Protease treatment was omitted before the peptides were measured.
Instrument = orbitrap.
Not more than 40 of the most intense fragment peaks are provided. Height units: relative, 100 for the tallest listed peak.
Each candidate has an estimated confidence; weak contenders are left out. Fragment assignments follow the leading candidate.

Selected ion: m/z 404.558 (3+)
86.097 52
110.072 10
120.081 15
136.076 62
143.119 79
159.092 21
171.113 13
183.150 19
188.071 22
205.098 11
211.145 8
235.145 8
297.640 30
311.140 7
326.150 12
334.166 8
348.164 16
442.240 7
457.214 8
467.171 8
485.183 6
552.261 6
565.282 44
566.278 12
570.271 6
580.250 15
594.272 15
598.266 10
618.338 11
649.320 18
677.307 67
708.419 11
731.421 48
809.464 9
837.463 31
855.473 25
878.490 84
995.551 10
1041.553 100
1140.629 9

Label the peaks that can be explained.
205.098 is y1 +W; 618.338 is y4 +RKE; 731.421 is y5 +I; 878.490 is y6 +F; 1041.553 is y7 +Y; 1140.629 is y8 +V; 171.113 is b2 +AV; 143.119 is a2; 311.140 is internal YF; 86.097 is imm. L/I; 120.081 is imm. F; 136.076 is imm. Y; 159.092 is imm. W

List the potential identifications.
AVYFIRKEW
Confidence in the match: 99%

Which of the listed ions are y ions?
y1, y4, y5, y6, y7 and y8.